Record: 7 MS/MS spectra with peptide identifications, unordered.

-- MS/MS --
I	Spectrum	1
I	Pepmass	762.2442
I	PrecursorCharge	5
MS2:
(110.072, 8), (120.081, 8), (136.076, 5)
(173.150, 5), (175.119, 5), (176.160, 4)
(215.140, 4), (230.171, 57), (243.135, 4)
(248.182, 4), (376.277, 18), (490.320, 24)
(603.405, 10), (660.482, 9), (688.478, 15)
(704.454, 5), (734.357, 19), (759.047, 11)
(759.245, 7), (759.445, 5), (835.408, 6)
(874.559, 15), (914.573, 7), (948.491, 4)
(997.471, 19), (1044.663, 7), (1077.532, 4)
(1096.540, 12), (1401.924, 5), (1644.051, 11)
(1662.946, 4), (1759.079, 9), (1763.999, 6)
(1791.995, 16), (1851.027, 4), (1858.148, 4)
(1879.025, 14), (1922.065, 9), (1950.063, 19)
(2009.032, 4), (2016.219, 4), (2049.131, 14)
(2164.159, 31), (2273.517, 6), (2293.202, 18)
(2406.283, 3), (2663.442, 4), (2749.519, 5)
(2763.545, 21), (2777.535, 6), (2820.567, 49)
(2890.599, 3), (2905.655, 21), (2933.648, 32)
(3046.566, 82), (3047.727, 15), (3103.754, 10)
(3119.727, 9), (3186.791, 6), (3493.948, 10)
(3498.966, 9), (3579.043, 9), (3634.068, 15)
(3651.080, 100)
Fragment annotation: 215.14 (int. TL); 230.17 (whole tag); 243.14 (int. EL); 376.28 (y1); 490.32 (y2); 603.41 (y3); 660.48 (a2); 688.48 (b2); 704.45 (y4); 874.56 (y6); 914.57 (b4); 1044.66 (y8); 1401.92 (y9); 1644.05 (y11); 1662.95 (b9); 1759.08 (y12); 1764.00 (a10); 1792.00 (b10); 1851.03 (a11); 1858.15 (y13); 1879.03 (b11); 1922.07 (a12); 1950.06 (b12); 2016.22 (y15); 2049.13 (b13); 2164.16 (b14); 2293.20 (b15); 2406.28 (b16); 2763.55 (b17); 2820.57 (b18); 2905.66 (a19); 2933.65 (b19); 3103.75 (b21); 3119.73 (y23); 3186.79 (b22-H2O)
Proposed peptide: [+229.1629]-TK[+229.1629]PESSK[+229.1629]GC[+57.0215]ESAVDELK[+229.1629]GILGTLNK[+229.1629] 98%
Source protein: Shootin-1 (SHTN1, A0MZ66)

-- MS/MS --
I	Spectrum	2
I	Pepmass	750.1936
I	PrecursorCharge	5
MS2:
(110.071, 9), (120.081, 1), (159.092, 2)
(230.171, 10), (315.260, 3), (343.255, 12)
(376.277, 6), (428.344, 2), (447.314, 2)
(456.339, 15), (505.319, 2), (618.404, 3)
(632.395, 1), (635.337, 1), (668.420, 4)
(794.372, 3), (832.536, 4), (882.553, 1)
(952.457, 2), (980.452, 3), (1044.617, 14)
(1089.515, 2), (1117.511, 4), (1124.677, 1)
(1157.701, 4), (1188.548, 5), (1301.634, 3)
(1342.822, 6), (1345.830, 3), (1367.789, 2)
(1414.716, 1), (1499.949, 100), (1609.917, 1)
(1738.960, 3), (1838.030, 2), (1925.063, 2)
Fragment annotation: 110.07 (imm H); 120.08 (imm F); 159.09 (imm W); 230.17 (whole tag); 376.28 (y1); 447.31 (y2); 632.40 (y4); 794.37 (b5); 952.46 (a6); 980.45 (b6); 1089.52 (a7); 1117.51 (b7); 1188.55 (b8); 1301.63 (b9); 1367.79 (y8); 1414.72 (b10); 1609.92 (y10); 1738.96 (y11); 1838.03 (y12); 1925.06 (y13)
Proposed peptide: [+229.1629]-C[+57.0215]EAFGWHAIIVDGHSVEELC[+57.0215]K[+229.1629]AFGQAK[+229.1629] 99%
Source protein: Transketolase (TKT, P29401)

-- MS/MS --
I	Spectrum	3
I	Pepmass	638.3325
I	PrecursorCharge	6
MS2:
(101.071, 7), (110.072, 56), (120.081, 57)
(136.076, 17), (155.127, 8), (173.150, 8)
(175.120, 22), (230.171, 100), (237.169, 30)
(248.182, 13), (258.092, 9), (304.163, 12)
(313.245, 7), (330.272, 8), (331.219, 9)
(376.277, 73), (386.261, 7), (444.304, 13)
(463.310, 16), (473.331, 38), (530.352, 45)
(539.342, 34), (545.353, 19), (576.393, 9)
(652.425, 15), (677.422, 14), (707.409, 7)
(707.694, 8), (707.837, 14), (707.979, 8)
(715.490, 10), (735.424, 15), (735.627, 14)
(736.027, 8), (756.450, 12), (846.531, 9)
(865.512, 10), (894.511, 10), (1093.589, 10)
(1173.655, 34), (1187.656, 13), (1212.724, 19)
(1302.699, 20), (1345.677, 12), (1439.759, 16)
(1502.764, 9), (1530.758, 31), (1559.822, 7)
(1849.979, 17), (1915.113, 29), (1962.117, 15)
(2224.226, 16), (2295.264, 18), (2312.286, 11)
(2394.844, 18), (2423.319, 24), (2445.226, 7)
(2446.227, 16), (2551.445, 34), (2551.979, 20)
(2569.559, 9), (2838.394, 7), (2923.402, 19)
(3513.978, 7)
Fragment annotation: 101.07 (imm Q); 110.07 (imm H); 120.08 (imm F); 136.08 (imm Y); 230.17 (whole tag); 237.17 (y2^2); 331.22 (b1); 376.28 (y1); 444.30 (b2); 473.33 (y2); 530.35 (y3); 545.35 (b3); 677.42 (y4); 756.45 (b6); 1093.59 (b9); 1345.68 (b11); 1502.76 (a13); 1530.76 (b13); 2445.23 (b18); 2446.23 (b18 isotope)
Proposed peptide: [+229.1629]-TLTPGGHAEHDGQPYC[+57.0215]HK[+229.1629]PC[+57.0215]YGILFGPK[+229.1629] 90%
Source protein: Cysteine-rich protein 2 (CRIP2, P52943)

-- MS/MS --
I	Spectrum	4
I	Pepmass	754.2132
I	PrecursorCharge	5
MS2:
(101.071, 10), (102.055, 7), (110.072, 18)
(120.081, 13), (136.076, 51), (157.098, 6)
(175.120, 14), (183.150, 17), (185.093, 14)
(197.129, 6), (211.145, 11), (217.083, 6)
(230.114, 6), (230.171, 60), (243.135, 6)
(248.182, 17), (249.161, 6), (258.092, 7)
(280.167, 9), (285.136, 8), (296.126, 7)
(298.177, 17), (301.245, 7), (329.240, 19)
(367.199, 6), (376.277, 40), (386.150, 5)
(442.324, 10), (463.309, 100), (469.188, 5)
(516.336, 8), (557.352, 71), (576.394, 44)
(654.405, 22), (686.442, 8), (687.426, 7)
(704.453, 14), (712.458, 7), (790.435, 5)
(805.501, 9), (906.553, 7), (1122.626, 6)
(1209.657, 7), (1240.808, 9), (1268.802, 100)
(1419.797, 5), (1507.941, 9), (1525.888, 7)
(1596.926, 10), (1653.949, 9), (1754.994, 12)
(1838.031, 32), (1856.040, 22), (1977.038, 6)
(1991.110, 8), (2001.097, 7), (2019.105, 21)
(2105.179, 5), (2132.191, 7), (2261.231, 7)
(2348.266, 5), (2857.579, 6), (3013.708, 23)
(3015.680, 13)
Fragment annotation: 101.07 (imm Q); 102.06 (imm E); 136.08 (imm Y); 157.10 (int. SP-CO); 183.15 (int. PL-CO); 185.09 (int. SP); 197.13 (int. PV); 211.15 (int. PL); 217.08 (int. ES); 230.11 (int. TQ); 230.17 (whole tag); 243.14 (int. LE); 258.09 (int. PC[+57.0215]); 280.17 (int. PVT-H2O); 298.18 (int. PVT); 301.25 (a1); 329.24 (b1); 376.28 (y1); 386.15 (int. PC[+57.0215]AG); 442.32 (b2); 463.31 (y2); 516.34 (int. TGK[+229.1629]); 557.35 (b3); 576.39 (y3); 654.41 (b4); 686.44 (y4-H2O); 687.43 (y4-NH3); 704.45 (y4); 712.46 (int. PVTGK[+229.1629]); 805.50 (y5); 906.55 (y6); 1122.63 (y8); 1209.66 (y9); 1240.81 (a8); 1268.80 (b8); 1419.80 (y11); 1525.89 (b10); 1596.93 (b11); 1653.95 (b12); 1754.99 (b13); 1838.03 (b14-H2O); 1856.04 (b14); 1991.11 (a15); 2001.10 (b15-H2O); 2019.11 (b15); 2132.19 (b16); 2261.23 (b17); 2348.27 (b18)
Proposed peptide: [+229.1629]-VIDPVTGK[+229.1629]PC[+57.0215]AGTTYLESPLSSETTQLSK[+229.1629] 99%
Source protein: Small ribosomal subunit protein uS17m (MRPS17, Q9Y2R5)

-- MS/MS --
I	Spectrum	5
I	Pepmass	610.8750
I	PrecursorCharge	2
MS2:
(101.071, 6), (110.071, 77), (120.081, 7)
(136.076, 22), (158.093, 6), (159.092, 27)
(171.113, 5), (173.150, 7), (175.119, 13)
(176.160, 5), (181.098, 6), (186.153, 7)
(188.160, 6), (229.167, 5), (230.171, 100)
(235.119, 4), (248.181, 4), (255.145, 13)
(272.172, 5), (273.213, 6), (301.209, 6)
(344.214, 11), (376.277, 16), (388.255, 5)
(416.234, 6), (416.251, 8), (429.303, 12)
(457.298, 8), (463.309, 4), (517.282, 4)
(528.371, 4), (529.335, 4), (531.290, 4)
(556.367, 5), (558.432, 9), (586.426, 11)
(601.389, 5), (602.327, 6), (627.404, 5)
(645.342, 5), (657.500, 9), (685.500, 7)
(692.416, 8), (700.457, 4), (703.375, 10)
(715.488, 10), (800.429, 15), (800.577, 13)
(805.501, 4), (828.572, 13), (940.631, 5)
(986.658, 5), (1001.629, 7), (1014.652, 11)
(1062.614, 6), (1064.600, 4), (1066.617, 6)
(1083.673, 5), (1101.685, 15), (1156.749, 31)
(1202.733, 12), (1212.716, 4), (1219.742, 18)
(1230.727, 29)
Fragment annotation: 159.09 (imm W); 230.17 (whole tag); 376.28 (y1); 388.26 (a1); 416.25 (b1); 463.31 (y2); 529.34 (b2); 692.42 (y5); 805.50 (y6)
Proposed peptide: [+229.1629]-WISAASK[+229.1629] 90%
Source protein: Nonsense-mediated mRNA decay factor SMG8 (SMG8, Q8ND04)

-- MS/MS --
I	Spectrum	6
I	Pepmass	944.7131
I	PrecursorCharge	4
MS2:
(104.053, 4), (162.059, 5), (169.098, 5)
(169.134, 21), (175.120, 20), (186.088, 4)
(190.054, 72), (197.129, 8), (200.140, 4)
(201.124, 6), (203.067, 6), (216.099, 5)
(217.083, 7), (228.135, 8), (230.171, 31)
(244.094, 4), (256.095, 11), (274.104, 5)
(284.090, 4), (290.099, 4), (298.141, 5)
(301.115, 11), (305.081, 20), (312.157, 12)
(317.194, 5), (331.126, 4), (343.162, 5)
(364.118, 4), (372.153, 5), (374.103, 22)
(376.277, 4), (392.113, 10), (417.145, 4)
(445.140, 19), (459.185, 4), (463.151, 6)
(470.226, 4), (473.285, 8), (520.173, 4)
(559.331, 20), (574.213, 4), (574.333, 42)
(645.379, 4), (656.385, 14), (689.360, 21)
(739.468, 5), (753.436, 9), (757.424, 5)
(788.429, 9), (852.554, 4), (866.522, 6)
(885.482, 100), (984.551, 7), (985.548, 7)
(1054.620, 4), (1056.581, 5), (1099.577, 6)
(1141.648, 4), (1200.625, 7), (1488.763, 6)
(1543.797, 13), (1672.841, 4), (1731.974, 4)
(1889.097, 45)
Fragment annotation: 104.05 (imm M); 162.06 (a1); 169.13 (int. VP-CO); 175.12 (y1); 186.09 (int. GQ); 190.05 (b1); 197.13 (int. VP); 200.14 (int. IN-CO); 201.12 (int. LS); 203.07 (int. DS); 216.10 (int. SAG); 217.08 (int. TD); 228.14 (int. IN); 230.17 (whole tag); 244.09 (int. QD); 256.10 (int. DSA-H2O); 274.10 (int. DSA); 290.10 (int. SDS); 301.12 (int. GQD); 305.08 (b2); 312.16 (int. DVP); 317.19 (y3); 331.13 (int. DSAG); 343.16 (int. DIN); 364.12 (a3); 372.15 (int. AGQD); 374.10 (b3-H2O); 392.11 (b3); 445.14 (b4-H2O); 463.15 (b4); 470.23 (int. PVDTG); 473.29 (y5); 520.17 (b5); 574.33 (y6); 689.36 (y7); 739.47 (int. PNK[+229.1629]GL); 788.43 (y8); 852.55 (int. PNK[+229.1629]GLL); 885.48 (y9); 984.55 (y10); 985.55 (y10 isotope); 1099.58 (y11); 1200.63 (y12)
Proposed peptide: [+42.0106]-M[+15.9949]DSAGQDINLNSPNK[+229.1629]GLLSDSMTDVPVDTGVAAR 90%
Source protein: Tumor protein D54 (TPD52L2, O43399)

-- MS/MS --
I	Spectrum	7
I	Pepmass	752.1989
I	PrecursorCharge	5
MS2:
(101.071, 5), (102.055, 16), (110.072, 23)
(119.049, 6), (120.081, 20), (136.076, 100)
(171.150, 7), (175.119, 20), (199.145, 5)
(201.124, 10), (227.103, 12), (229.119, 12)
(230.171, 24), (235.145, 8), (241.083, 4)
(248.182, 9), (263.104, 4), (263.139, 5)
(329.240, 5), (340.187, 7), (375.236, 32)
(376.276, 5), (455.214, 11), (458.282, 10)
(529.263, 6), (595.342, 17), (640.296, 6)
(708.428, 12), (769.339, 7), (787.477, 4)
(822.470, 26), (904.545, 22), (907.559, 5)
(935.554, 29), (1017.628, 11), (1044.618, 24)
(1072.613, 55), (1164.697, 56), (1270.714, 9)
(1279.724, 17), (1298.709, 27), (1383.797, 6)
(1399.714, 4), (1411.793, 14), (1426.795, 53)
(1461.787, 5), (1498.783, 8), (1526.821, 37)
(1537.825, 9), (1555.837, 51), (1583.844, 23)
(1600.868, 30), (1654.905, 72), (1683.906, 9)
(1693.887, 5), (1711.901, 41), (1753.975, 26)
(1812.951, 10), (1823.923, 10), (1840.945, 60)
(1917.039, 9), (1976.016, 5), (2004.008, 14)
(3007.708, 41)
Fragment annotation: 101.07 (imm Q); 102.06 (imm E); 110.07 (imm H); 120.08 (imm F); 136.08 (imm Y); 171.15 (int. VV-CO); 175.12 (y1); 199.15 (int. VV); 201.12 (int. SI); 227.10 (int. PE); 229.12 (int. LD); 230.17 (whole tag); 235.15 (int. YV-CO); 263.10 (int. FD); 263.14 (int. YV); 329.24 (b1); 340.19 (int. PEL); 375.24 (y3); 455.21 (int. PELD); 458.28 (b2); 595.34 (b3); 640.30 (int. PELDGQ); 708.43 (b4); 822.47 (b5); 904.55 (y6); 907.56 (a6); 935.55 (b6); 1017.63 (y7); 1044.62 (a7); 1072.61 (b7); 1164.70 (y8); 1270.71 (a9); 1279.72 (y9); 1298.71 (b9); 1383.80 (a10); 1411.79 (b10); 1426.80 (y10); 1526.82 (b11); 1537.83 (y11-H2O); 1555.84 (y11); 1583.84 (b12); 1654.91 (y12); 1683.91 (a13); 1693.89 (b13-H2O); 1711.90 (b13); 1753.98 (y13); 1812.95 (a14); 1823.92 (b14-NH3); 1840.95 (b14); 1917.04 (y14); 1976.02 (a15); 2004.01 (b15)
Proposed peptide: [+229.1629]-VEHINLHPELDGQEYVVEFDFLGK[+229.1629]DSIR 99%
Source protein: DNA topoisomerase 1 (TOP1, P11387)

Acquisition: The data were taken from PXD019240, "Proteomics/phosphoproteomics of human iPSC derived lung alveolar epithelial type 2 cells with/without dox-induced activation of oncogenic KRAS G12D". Sample organism: Homo sapiens. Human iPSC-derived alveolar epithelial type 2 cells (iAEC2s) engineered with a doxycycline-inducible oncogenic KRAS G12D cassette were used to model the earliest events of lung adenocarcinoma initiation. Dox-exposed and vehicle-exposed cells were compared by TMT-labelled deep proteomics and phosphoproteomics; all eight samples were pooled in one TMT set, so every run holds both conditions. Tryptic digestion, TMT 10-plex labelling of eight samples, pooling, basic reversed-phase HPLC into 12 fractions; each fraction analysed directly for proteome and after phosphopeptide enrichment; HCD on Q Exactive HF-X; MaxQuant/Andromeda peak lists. The proteins underwent trypsin digestion. Acquisition was done on Q Exactive HF-X. Charge deconvolution was applied to those fragments whose charge was readable.